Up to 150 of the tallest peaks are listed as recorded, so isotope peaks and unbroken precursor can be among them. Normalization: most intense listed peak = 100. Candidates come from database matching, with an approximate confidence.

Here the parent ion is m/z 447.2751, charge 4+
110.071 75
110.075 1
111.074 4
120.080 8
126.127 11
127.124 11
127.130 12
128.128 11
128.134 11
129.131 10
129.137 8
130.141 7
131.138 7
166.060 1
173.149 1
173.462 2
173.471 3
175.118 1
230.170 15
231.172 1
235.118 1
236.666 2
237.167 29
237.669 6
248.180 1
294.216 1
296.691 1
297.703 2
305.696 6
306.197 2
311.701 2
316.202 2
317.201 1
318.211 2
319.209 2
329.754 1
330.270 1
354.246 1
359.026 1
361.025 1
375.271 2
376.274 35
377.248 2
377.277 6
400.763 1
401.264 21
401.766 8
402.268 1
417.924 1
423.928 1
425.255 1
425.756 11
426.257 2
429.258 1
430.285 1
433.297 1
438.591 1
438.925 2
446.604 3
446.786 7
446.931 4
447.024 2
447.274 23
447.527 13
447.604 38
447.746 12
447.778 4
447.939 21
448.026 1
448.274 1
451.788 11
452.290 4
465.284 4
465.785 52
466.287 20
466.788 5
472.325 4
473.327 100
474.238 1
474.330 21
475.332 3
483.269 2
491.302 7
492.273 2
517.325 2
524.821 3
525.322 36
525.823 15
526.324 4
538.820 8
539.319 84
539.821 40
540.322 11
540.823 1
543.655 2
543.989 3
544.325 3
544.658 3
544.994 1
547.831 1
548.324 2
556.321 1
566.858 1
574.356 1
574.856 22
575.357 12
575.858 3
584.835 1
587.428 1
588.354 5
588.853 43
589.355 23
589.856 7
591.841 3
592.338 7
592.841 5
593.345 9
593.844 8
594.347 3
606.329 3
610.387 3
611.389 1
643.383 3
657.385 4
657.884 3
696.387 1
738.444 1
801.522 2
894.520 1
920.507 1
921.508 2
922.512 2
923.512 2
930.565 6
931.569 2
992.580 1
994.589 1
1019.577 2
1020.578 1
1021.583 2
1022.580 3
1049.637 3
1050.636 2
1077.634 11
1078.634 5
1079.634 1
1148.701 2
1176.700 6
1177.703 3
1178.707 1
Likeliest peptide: (+229.16)-K(+229.16)VDEFVHPK(+229.16) - 0.99
Modified residues: a TMT 6/10/11-plex tag on the N-terminus, a TMT 6/10/11-plex tag on K1 and a TMT 6/10/11-plex tag on K9
Chemical formula: C75[13C]12H139N16[15N]3O20
Calculated monoisotopic mass: 1785.0757 Da
Precursor error: -2.5 ppm
Bond coverage: 7 of 8
Source protein: Argininosuccinate synthase (CTHT_0016030, G0S254)
Position in protein: 929-937
Observed mass: 1785.071 Da
Order not fixed by the main ion series: V2-D3
Peak identities: 110.071 [immonium H] | 111.074 [immonium H M+1] | 120.080 [immonium F] | 126.127 [tag reporter] | 127.124 [tag reporter] | 127.130 [tag reporter] | 128.128 [tag reporter] | 128.134 [tag reporter] | 129.131 [tag reporter] | 129.137 [tag reporter] | 130.141 [tag reporter] | 131.138 [tag reporter] | 230.170 [tag ion] | 231.172 [tag ion M+1] | 235.118 [internal HP] | 237.167 [y2²⁺] | 237.669 [y2²⁺ M+1] | 294.216 [b1²⁺] | 305.696 [y3²⁺] | 306.197 [y3²⁺ M+1] | 376.274 [y1] | 377.277 [y1 M+1] | 401.264 [b3²⁺] | 401.766 [b3²⁺ M+1] | 402.268 [b3²⁺ M+2] | 438.591 [b7³⁺] | 438.925 [b7³⁺ M+1] | 447.274 [precursor⁴⁺] | 447.527 [precursor⁴⁺ M+1] | 447.778 [precursor⁴⁺ M+2] | 448.026 [precursor⁴⁺ M+3] | 465.785 [b4²⁺] | 466.287 [b4²⁺ M+1] | 466.788 [b4²⁺ M+2] | 473.327 [y2] | 474.330 [y2 M+1] | 475.332 [y2 M+2] | 539.319 [b5²⁺] | 539.821 [b5²⁺ M+1] | 540.322 [b5²⁺ M+2] | 540.823 [b5²⁺ M+3] | 587.428 [b1] | 588.853 [b6²⁺] | 589.355 [b6²⁺ M+1] | 589.856 [b6²⁺ M+2] | 610.387 [y3] | 611.389 [y3 M+1] | 657.385 [b7²⁺] | 657.884 [b7²⁺ M+1] | 801.522 [b3] | 930.565 [b4] | 931.569 [b4 M+1] | 1049.637 [a5] | 1050.636 [a5 M+1] | 1077.634 [b5] | 1078.634 [b5 M+1] | 1079.634 [b5 M+2] | 1148.701 [a6] | 1176.700 [b6] | 1177.703 [b6 M+1] | 1178.707 [b6 M+2]

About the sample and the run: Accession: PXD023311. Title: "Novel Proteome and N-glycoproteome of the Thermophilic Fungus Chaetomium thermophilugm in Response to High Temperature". Source species: Thermochaetoides thermophila. Recorded for this sample: strain: CGMCC 3.17990; material: mycelium; medium: CCM medium; time: 3 days growth; temperature: 30, 50 and 55 °C mixed in one TMT set; fraction: 7. Protease used: trypsin. Instrument = Q Exactive Plus; fragmentation = HCD.